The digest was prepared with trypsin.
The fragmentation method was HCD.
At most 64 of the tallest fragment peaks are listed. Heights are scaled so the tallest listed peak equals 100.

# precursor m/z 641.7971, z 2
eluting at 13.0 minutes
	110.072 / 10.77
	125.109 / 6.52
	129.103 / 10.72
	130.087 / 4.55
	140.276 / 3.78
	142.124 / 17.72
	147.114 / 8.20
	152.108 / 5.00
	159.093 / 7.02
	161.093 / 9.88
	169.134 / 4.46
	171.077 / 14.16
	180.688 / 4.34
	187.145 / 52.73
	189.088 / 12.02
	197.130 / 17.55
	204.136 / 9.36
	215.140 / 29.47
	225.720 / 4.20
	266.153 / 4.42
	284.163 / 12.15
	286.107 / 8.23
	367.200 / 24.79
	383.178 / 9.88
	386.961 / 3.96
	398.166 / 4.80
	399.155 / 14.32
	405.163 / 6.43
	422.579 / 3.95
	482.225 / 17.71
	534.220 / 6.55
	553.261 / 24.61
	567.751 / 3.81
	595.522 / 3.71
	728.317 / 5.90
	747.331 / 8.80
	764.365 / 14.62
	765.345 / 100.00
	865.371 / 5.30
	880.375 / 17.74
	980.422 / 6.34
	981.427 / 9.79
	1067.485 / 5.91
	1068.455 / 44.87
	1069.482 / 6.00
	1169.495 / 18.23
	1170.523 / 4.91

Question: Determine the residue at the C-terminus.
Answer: Residue: lysine (K).

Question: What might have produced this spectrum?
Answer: {"ITSTDPN(+0.98)ADYGK": "high, 98%"}

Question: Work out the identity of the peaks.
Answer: 129.103 y(1)-H2O | 130.087 y(1)-NH3 | 147.114 y(1) | 161.093 int TS-CO | 171.077 int TS-H2O | 187.145 a(2) | 189.088 int TS | 197.130 b(2)-H2O | 204.136 y(2) | 215.140 b(2) | 284.163 b(3)-H2O | 367.200 y(3) | 383.178 y(7)^2 | 399.155 int DPN(+0.98)A | 405.163 int TSTD | 482.225 y(4) | 553.261 y(5) | 747.331 y(7)-H2O | 765.345 y(7) | 880.375 y(8) | 981.427 y(9) | 1068.455 y(10) | 1169.495 y(11)